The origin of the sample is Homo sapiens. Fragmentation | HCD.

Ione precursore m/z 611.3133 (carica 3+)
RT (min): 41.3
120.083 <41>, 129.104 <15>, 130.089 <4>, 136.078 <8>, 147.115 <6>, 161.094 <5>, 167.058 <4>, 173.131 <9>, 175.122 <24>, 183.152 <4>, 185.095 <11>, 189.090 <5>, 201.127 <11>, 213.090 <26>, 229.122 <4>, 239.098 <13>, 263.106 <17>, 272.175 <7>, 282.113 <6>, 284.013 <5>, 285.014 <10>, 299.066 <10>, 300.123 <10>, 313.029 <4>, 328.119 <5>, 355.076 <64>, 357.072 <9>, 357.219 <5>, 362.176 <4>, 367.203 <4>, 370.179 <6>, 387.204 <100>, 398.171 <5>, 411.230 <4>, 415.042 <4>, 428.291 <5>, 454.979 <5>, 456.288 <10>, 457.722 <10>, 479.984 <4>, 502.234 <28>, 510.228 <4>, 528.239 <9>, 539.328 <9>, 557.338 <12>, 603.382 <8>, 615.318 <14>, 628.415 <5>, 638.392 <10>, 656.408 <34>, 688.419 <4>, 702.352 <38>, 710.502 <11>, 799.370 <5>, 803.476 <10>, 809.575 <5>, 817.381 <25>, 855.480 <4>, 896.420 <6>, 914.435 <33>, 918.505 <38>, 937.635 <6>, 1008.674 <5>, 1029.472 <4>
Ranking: {"KVEVTVFDPDSLDPDR": "near certain, 99%"}
Mods: none; Elemental formula: C80H126N20O29; Theoretical neutral mass: 1830.9000 Da; Precursor mass error: +9.9 ppm; Intensity explained: 70%; Bonds covered: 12 of 15; Taxon: Homo sapiens
Peak identities: {"120.08": "imm F", "173.13": "int VT-28", "175.12": "y1", "185.10": "int DP-28", "201.13": "int VT", "213.09": "int DP", "229.12": "int VE", "263.11": "int FD", "282.11": "int PDS-18", "300.12": "int PDS", "328.12": "int DPD", "357.22": "b3", "362.18": "int VFD", "370.18": "y3-17", "387.20": "y3", "428.29": "a4", "456.29": "b4", "457.72": "y8^2", "502.23": "y4", "528.24": "int PDSLD", "539.33": "b5-18", "557.34": "b5", "615.32": "y5", "628.42": "a6", "638.39": "b6-18", "656.41": "b6", "702.35": "y6", "799.37": "y7-18", "803.48": "b7", "817.38": "y7", "896.42": "y8-18", "914.44": "y8", "918.51": "b8", "1029.47": "y9"}